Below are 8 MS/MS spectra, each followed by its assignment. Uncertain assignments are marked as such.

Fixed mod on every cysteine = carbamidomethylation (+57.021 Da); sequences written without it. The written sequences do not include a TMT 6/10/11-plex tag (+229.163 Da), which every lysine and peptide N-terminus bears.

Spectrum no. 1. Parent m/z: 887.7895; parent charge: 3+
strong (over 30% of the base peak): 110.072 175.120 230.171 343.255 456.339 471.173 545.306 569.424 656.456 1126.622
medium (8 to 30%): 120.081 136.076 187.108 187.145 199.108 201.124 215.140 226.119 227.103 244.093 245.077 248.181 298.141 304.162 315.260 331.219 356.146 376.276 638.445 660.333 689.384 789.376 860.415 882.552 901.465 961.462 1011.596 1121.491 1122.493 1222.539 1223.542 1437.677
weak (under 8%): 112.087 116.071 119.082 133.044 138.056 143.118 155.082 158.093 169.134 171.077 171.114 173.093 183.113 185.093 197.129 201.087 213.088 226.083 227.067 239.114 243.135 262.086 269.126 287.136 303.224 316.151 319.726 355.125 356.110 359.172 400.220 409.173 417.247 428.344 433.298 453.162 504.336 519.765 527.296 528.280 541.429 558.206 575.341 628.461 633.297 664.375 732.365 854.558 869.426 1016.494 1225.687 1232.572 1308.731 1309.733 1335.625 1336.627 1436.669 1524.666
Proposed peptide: IIISPEEN(deam)VTLTCTAEN(deam)QLER, probability 99%
Elemental formula: C110[13C]4H190N27[15N]O42S
Neutral mass: 2660.347 Da
Peak annotations: 112.087 = R-NH3 immonium | 133.044 = C(cam) immonium | 155.082 = int(TA-H2O) | 158.093 = y_1-NH3 | 173.093 = int(TA) | 175.120 = y_1 | 183.113 = int(IS-H2O) | 185.093 = int(SP) | 187.145 = int(TL-CO) | 197.129 = int(TL-H2O) | 199.108 = int(PE-CO) | 201.087 = int(AE) | 201.124 = int(IS) | 215.140 = int(TL) | 227.067 = int(EN(deam)-H2O) | 227.103 = int(PE) | 230.171 = cleaved tag | 243.135 = int(LE) | 244.093 = int(N(deam)Q) | 245.077 = int(EN(deam)) | 262.086 = int(TC) | 287.136 = y_2-NH3 | 298.141 = int(N(deam)VT-H2O) | 304.162 = y_2 | 315.260 = a_1 | 316.151 = int(N(deam)VT) | 343.255 = b_1 | 356.146 = int(PEE) | 400.220 = y_3-NH3 | 417.247 = y_3 | 428.344 = a_2 | 456.339 = b_2 | 471.173 = int(PEEN(deam)) | 527.296 = y_4-H2O | 528.280 = y_4-NH3 | 541.429 = a_3 | 545.306 = y_4 | 569.424 = b_3 | 628.461 = a_4 | 638.445 = b_4-H2O | 656.456 = b_4 | 660.333 = y_5 | 789.376 = y_6 | 854.558 = a_6 | 860.415 = y_7 | 882.552 = b_6 | 961.462 = y_8 | 1011.596 = b_7 | 1121.491 = y_9 | 1122.493 = y_9 iso1 | 1126.622 = b_8 | 1222.539 = y_10 | 1223.542 = y_10 iso1 | 1225.687 = b_9 | 1308.731 = b_10-H2O | 1309.733 = b_10-H2O iso1 | 1335.625 = y_11 | 1336.627 = y_11 iso1 | 1436.669 = y_12 | 1437.677 = y_12 iso1

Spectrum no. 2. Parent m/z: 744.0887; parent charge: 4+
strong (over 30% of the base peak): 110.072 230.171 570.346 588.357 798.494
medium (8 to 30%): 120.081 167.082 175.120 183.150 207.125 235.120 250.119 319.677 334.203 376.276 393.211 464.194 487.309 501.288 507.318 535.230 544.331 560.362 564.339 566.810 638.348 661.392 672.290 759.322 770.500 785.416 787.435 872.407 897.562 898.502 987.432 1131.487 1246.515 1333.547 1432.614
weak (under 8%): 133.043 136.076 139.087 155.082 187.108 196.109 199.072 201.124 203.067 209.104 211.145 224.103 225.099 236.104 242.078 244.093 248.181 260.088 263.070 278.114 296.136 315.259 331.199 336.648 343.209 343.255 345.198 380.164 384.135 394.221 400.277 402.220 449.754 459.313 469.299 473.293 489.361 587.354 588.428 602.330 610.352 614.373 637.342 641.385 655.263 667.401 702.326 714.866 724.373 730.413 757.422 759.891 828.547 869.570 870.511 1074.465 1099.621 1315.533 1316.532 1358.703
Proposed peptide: unknown
Neutral mass: 2972.326 Da

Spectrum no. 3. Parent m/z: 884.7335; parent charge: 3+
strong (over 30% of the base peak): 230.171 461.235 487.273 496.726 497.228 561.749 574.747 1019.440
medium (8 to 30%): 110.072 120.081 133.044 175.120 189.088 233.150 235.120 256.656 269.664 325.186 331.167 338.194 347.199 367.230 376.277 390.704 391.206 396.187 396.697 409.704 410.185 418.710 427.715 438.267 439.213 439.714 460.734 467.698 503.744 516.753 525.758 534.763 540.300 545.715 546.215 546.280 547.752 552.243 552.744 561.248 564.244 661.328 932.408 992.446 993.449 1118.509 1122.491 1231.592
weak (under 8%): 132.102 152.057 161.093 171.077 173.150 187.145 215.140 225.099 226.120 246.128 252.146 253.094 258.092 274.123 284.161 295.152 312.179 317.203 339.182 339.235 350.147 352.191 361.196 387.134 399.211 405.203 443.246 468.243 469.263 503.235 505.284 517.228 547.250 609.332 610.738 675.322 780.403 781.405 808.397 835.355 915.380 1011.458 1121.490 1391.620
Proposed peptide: STS(ph)PHDVDLCLVSPCEFSHR, probability 80% or ST(ph)SPHDVDLCLVSPCEFSHR, probability 15%
Too few site-determining ions to place the modification firmly.
Neutral mass: 2651.179 Da
Peak annotations for the first candidate: 110.072 = H immonium | 120.081 = F immonium | 133.044 = C(cam) immonium | 175.120 = y_1 | 230.171 = cleaved tag | 284.161 = int(VSP) | 295.152 = y_2-NH3 | 312.179 = y_2 | 317.203 = b_1 | 350.147 = int(PHD) | 361.196 = b_5-H3PO4²⁺ | 387.134 = int(PCE) | 399.211 = y_3 | 410.185 = b_5²⁺ | 418.710 = b_6-H3PO4²⁺ | 467.698 = b_6²⁺ | 468.243 = b_7-H3PO4²⁺ | 487.273 = b_3-H3PO4 | 517.228 = b_7²⁺ | 525.758 = b_8-H3PO4²⁺ | 546.280 = y_4 | 564.244 = int(PHDVD) | 574.747 = b_8²⁺ | 675.322 = y_5 | 835.355 = y_6 | 915.380 = y_7-NH3 | 932.408 = y_7 | 1019.440 = y_8 | 1118.509 = y_9 | 1231.592 = y_10 | 1391.620 = y_11

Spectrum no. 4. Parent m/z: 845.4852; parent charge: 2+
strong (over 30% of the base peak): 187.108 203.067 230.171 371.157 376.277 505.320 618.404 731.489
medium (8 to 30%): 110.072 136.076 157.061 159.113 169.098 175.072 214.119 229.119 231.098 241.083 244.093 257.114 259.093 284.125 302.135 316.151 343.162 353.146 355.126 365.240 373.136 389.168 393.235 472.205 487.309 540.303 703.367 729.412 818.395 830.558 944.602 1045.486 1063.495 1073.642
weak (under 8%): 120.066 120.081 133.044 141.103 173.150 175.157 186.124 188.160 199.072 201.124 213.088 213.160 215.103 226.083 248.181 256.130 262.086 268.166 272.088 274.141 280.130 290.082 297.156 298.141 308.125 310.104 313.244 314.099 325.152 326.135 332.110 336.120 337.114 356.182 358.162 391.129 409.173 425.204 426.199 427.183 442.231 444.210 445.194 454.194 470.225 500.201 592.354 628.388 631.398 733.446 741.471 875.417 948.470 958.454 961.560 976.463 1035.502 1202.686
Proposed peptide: YLLNLN(deam)HSEK, probability 95%
Elemental formula: C71[13C]8H126N16[15N]2O22
Neutral mass: 1688.956 Da
Peak annotations: 110.072 = H immonium | 136.076 = Y immonium | 230.171 = cleaved tag | 365.240 = a_1 | 376.277 = y_1 | 393.235 = b_1 | 487.309 = y_2-H2O | 505.320 = y_2 | 592.354 = y_3 | 729.412 = y_4 | 733.446 = b_4 | 961.560 = b_6

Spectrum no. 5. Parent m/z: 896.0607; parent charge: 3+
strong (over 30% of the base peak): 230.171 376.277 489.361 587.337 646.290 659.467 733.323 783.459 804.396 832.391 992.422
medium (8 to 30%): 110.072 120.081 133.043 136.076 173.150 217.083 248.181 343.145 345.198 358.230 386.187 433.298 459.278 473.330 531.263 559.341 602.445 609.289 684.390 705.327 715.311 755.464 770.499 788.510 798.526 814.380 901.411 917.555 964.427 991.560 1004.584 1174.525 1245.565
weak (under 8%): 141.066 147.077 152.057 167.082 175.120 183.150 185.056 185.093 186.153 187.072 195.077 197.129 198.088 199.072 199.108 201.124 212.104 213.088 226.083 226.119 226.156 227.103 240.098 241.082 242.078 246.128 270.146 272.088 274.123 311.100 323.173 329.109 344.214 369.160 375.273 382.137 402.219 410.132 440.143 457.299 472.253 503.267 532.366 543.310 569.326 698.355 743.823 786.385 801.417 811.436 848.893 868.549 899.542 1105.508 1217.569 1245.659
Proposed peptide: DGEDSVCLS(ph)AGS(ph)DSEEGLLK, probability 85% or DGEDSVCLS(ph)AGSDS(ph)EEGLLK, probability 10%
Too few site-determining ions to place the modification firmly.
Elemental formula: C98[13C]8H176N24[15N]2O48P2S
Neutral mass: 2685.160 Da
Peak annotations for the first candidate: 133.043 = C(cam) immonium | 187.072 = int(GE) | 199.072 = int(SE-H2O) | 217.083 = int(SE) | 230.171 = cleaved tag | 246.128 = int(CL-CO) | 274.123 = int(CL) | 345.198 = b_1 | 376.277 = y_1 | 402.219 = b_2 | 459.278 = y_6²⁺ | 489.361 = y_2 | 503.267 = a_3 | 531.263 = b_3 | 602.445 = y_3 | 646.290 = b_4 | 659.467 = y_4 | 705.327 = a_5 | 715.311 = b_5-H2O | 733.323 = b_5 | 770.499 = y_5-H2O | 788.510 = y_5 | 804.396 = a_6 | 814.380 = b_6-H2O | 832.391 = b_6 | 899.542 = y_6-H2O | 917.555 = y_6 | 964.427 = a_7 | 992.422 = b_7 | 1004.584 = y_7 | 1105.508 = b_8 | 1174.525 = b_9-H3PO4 | 1245.565 = b_10-H3PO4 | 1245.659 = y_10-H3PO4

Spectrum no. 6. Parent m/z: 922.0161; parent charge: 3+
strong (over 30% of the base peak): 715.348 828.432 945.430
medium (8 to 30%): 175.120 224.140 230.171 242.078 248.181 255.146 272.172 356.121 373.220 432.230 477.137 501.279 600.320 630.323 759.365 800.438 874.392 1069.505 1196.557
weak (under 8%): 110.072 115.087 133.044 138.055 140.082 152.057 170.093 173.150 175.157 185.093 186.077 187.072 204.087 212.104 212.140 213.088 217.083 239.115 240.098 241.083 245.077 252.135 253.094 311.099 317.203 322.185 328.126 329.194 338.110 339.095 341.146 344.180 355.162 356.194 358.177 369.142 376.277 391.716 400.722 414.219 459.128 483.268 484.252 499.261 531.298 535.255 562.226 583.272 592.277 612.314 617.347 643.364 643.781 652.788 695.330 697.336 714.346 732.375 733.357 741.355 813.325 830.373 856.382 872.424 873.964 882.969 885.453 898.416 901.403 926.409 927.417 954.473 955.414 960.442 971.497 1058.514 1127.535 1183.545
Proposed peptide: SDVS(ph)DIGS(ph)DNCS(ph)LADEEQTPR, probability 99%
Elemental formula: C97[13C]4H166N28[15N]O53P3S
Neutral mass: 2763.026 Da
Peak annotations: 133.044 = C(cam) immonium | 175.120 = y_1 | 187.072 = int(AD) | 217.083 = int(DE-CO) | 230.171 = cleaved tag | 245.077 = int(DE) | 255.146 = y_2-NH3 | 272.172 = y_2 | 317.203 = b_1 | 338.110 = int(IGS(ph)) | 356.194 = y_3-NH3 | 373.220 = y_3 | 414.219 = b_2-H2O | 432.230 = b_2 | 483.268 = y_4-H2O | 484.252 = y_4-NH3 | 501.279 = y_4 | 531.298 = b_3 | 600.320 = b_4-H3PO4 | 612.314 = y_5-H2O | 630.323 = y_5 | 715.348 = b_5-H3PO4 | 741.355 = y_6-H2O | 759.365 = y_6 | 813.325 = b_5 | 828.432 = b_6-H3PO4 | 856.382 = y_7-H2O | 874.392 = y_7 | 885.453 = b_7-H3PO4 | 898.416 = a_6 | 926.409 = b_6 | 927.417 = y_8-H2O | 945.430 = y_8 | 1058.514 = y_9 | 1127.535 = y_10-H3PO4

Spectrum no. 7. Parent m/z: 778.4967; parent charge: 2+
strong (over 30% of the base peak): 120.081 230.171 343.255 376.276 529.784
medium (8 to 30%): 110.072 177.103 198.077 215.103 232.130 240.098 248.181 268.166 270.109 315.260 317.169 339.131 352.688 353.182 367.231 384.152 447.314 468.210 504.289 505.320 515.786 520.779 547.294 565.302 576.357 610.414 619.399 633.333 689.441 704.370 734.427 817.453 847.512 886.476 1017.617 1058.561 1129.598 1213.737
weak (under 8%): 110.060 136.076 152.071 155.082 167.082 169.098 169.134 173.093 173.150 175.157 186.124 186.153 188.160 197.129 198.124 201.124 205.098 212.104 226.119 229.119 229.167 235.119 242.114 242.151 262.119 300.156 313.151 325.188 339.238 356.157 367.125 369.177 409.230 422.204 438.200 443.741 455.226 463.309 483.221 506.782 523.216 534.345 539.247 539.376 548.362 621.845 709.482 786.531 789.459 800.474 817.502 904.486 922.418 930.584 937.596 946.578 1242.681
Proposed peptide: LPVAVIN(deam)ATAK, probability 99%
Elemental formula: C66[13C]8H128N14[15N]2O19
Neutral mass: 1554.979 Da
Peak annotations: 230.171 = cleaved tag | 315.260 = a_1 | 343.255 = b_1 | 376.276 = y_1 | 447.314 = y_2 | 539.376 = b_3 | 548.362 = y_3 | 610.414 = b_4 | 619.399 = y_4 | 709.482 = b_5 | 734.427 = y_5 | 847.512 = y_6 | 937.596 = b_7 | 946.578 = y_7 | 1017.617 = y_8 | 1213.737 = y_10

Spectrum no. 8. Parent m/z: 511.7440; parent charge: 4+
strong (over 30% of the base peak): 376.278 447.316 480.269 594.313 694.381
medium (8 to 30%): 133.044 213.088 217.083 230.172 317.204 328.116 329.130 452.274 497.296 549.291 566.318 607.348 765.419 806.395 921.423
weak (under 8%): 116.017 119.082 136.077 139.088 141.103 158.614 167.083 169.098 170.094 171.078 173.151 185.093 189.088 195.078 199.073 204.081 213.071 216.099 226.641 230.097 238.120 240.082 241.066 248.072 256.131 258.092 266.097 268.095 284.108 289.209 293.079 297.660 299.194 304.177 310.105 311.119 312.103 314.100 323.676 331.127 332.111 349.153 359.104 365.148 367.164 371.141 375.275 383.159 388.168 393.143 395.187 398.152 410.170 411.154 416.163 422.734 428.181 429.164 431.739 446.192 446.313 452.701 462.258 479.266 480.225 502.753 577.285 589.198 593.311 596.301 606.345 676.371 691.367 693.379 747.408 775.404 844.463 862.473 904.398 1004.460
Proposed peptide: SYNPN(deam)DTCPASCAK, probability 90%
Elemental formula: C79[13C]8H136N20[15N]2O30S2
Neutral mass: 2042.947 Da
Peak annotations: 133.044 = C(cam) immonium | 136.077 = Y immonium | 141.103 = int(PA-CO) | 169.098 = int(PA) | 185.093 = int(PN(deam)-CO) | 189.088 = int(DT-CO) | 199.073 = int(DT-H2O) | 213.088 = int(PN(deam)) | 217.083 = int(DT) | 230.097 = int(CP-CO) | 230.172 = cleaved tag | 238.120 = int(PAS-H2O) | 248.072 = int(SC) | 256.131 = int(PAS) | 258.092 = int(CP) | 289.209 = a_1 | 304.177 = y_3²⁺ | 314.100 = int(N(deam)DT-H2O) | 317.204 = b_1 | 328.116 = int(PN(deam)D) | 329.130 = int(CPA) | 332.111 = int(N(deam)DT) | 376.278 = y_1 | 416.163 = int(CPAS) | 422.734 = y_6-H2O²⁺ | 429.164 = int(PN(deam)DT) | 431.739 = y_6²⁺ | 447.316 = y_2 | 452.274 = a_2 | 462.258 = b_2-H2O | 480.269 = b_2 | 502.753 = y_7-H2O²⁺ | 566.318 = a_3 | 577.285 = b_3-NH3 | 589.198 = int(PN(deam)DTC) | 594.313 = b_3 | 607.348 = y_3 | 676.371 = y_4-H2O | 691.367 = b_4 | 694.381 = y_4 | 747.408 = y_5-H2O | 765.419 = y_5 | 806.395 = b_5 | 844.463 = y_6-H2O | 862.473 = y_6 | 904.398 = b_6-NH3 | 921.423 = b_6 | 1004.460 = b_7-H2O

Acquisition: Origin (species): Mus musculus. Islet proteins digested, TMT labeled, sequential TiO2 enrichment of phosphopeptides and formerly sialylated N-linked glycopeptides; LC-MS/MS on Orbitrap Fusion Lumos and Q Exactive HF.